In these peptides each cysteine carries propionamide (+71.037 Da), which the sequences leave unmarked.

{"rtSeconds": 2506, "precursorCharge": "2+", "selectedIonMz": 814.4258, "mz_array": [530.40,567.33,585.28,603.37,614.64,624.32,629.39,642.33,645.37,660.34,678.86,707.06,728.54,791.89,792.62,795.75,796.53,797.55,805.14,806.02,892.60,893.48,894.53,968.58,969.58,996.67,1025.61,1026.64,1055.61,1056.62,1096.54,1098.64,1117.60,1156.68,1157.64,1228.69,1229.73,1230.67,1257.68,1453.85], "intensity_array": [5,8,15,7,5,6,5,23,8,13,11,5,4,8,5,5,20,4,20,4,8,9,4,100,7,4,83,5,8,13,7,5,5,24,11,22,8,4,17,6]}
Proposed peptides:
- ATVVTMGPPQAESALR | good
Modifications: none | Formula: C69H118N20O23S | Calculated monoisotopic mass: 1626.8399 Da | Error: -1.8 ppm | Explained intensity: 61% | Cleavages seen: 7 of 15 | Neutral mass: 1626.837 Da
Ions assigned:
m/z 968.58: y9+
m/z 1025.61: y10+
m/z 1156.68: y11+
m/z 1257.68: y12+
m/z 678.86: y13++
m/z 728.54: y14++
m/z 603.37: b6+
m/z 660.34: b7+
m/z 1453.85: b15+
m/z 585.28: b6-H2O+
m/z 642.33: b7-H2O+
m/z 969.58: y9+ 13C
m/z 1026.64: y10+ 13C
m/z 1157.64: y11+ 13C

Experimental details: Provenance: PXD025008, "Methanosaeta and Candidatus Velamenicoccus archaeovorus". Experimental condition: run type: fraction series; organism: Methanosaeta and Candidatus Velamenicoccus archaeovorus (enrichment culture); material: cells; medium: methanogenic medium with limonene as carbon source; extract: 10 000 S pellet (10kS cells); fraction: gel slice 10. The protein sample was treated with trypsin for digestion. Fragmentation was carried out by CID, with LTQ Orbitrap Velos as the instrument. Fragments were measured at unit resolution, so match them within 0.5 m/z.